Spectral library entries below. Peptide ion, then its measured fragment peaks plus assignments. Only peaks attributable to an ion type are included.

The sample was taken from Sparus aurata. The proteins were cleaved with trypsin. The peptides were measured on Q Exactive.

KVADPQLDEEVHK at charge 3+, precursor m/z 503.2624
(110.071,54) [Imm-H]
(129.102,79) [y(1)-18]
(130.086,15) [y(1)-17]
(147.112,26) [y(1)]
(266.160,26) [y(2)-18]
(284.171,52) [y(2)]
(299.207,10) [b(3)]
(312.160,10) [y(5)-18^2+]
(374.118,9) [DEE internal]
(383.238,15) [y(3)]
(397.206,19) [b(4)-17]
(414.233,100) [b(4)]
(511.286,13) [b(5)]
(512.282,15) [y(4)]
(547.776,18) [y(9)^2+]
(623.314,13) [y(5)-18]
(639.344,51) [b(6)]
(641.321,25) [y(5)]
(690.340,11) [y(12)^2+]
(738.337,9) [y(6)-18]
(756.349,60) [y(6)]
(869.433,38) [y(7)]
(980.465,11) [y(8)-17]
Confidence in the match: near certain

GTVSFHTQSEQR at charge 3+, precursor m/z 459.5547
(101.071,33) [Imm-Q]
(102.055,28) [Imm-E]
(110.071,100) [Imm-H]
(120.080,25) [Imm-F]
(131.081,53) [a(2)]
(141.065,19) [b(2)-18]
(159.075,46) [b(2)]
(175.118,55) [y(1)]
(240.133,16) [b(3)-18]
(303.175,30) [y(2)]
(372.164,20) [SFH internal]
(434.205,40) [y(7)-18^2+]
(443.209,56) [y(7)^2+]
(519.249,24) [y(4)]
(551.254,18) [y(9)-18^2+]
(560.259,47) [y(9)^2+]
(609.793,29) [y(10)^2+]
(647.307,31) [y(5)]
(748.353,75) [y(6)]
(885.412,17) [y(7)]
Confidence in the match: near certain

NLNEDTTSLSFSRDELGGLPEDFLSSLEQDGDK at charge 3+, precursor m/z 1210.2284
(319.159,14) [y(3)]
(325.148,8) [b(3)-17]
(342.127,24) [PED internal]
(342.175,7) [b(3)]
(416.138,6) [QDGD internal]
(434.185,10) [y(4)]
(471.216,11) [b(4)]
(489.194,13) [PEDF internal]
(544.231,5) [y(5)-18]
(562.245,13) [y(5)]
(673.272,5) [y(6)-18]
(691.283,19) [y(6)]
(790.352,30) [y(14)^2+]
(804.365,12) [y(7)]
(891.399,17) [y(8)]
(960.425,8) [y(9)-18]
(978.427,51) [y(9)]
(1091.513,19) [y(10)]
(1238.579,24) [y(11)]
(1321.105,14) [y(24)^2+]
(1353.608,17) [y(12)]
(1377.647,6) [y(25)^2+]
(1421.158,9) [y(26)^2+]
(1471.686,8) [y(27)^2+]
(1561.694,7) [y(14)-18]
(1562.684,7) [b(14)-18]
(1579.702,100) [y(14)]
(1644.240,8) [y(30)^2+]
(1701.277,11) [y(31)^2+]
(1709.760,8) [b(15)]
(1749.810,6) [y(16)]
(1806.828,11) [y(17)]
(1822.831,13) [b(16)]
(1936.889,8) [b(18)]
(2021.972,12) [a(19)]
(2049.956,20) [b(19)]
Confidence in the match: near certain

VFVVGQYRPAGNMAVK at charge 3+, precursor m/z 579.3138
(120.080,100) [Imm-F]
(129.102,36) [y(1)-18]
(130.086,27) [y(1)-17]
(136.075,21) [Imm-Y]
(141.101,6) [PA-28 internal]
(147.112,42) [y(1)]
(169.096,4) [PA internal]
(171.148,15) [VV-28 internal]
(199.143,8) [VV internal]
(219.148,92) [a(2)]
(246.180,16) [y(2)]
(247.143,63) [b(2)]
(317.217,6) [y(3)]
(346.210,10) [b(3)]
(646.329,35) [y(12)^2+]
(695.862,44) [y(13)^2+]
(745.397,45) [y(14)^2+]
(745.898,47) [y(14)^2+ 13C]
(787.408,7) [y(8)]
(818.931,14) [y(15)^2+]
(1291.650,4) [y(12)]
Confidence in the match: near certain